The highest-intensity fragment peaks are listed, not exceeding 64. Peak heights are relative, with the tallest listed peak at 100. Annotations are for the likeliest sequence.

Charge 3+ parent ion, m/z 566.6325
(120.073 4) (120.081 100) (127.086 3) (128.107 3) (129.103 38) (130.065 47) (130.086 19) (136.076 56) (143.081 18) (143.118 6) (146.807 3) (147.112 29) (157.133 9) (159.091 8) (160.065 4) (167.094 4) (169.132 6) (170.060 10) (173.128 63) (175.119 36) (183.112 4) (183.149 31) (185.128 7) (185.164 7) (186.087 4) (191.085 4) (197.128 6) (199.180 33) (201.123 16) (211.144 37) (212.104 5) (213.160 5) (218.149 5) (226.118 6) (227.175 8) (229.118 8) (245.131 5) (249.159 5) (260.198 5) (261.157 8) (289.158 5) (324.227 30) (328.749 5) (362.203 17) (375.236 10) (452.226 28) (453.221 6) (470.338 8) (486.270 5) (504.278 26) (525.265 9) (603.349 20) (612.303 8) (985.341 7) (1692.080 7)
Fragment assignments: 147.112 = y1+ +K; 261.157 = y2+ +N; 362.203 = y3+ +T; 525.265 = y4+ +Y; 612.303 = y5+ +S; 227.175 = b2+ +II; 324.227 = b3+ +P; 129.103 = y1-H2O+; 130.086 = y1-NH3+; 199.180 = a2+; 120.081 = imm F; 136.076 = imm Y
Top candidate: IIPLLMEEFSYTNK
Confidence in the match: 0.99
Modified residues: none
Chemical formula: C79H124N16O23S
Calculated monoisotopic mass: 1696.8746 Da
Precursor mass error: +0.6 ppm
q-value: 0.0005
Residues the ladder does not order: L4-F9

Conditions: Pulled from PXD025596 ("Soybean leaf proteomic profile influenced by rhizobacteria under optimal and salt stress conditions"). The sample material stems from Glycine max. enzyme=trypsin. The peptides were measured on Q Exactive HF.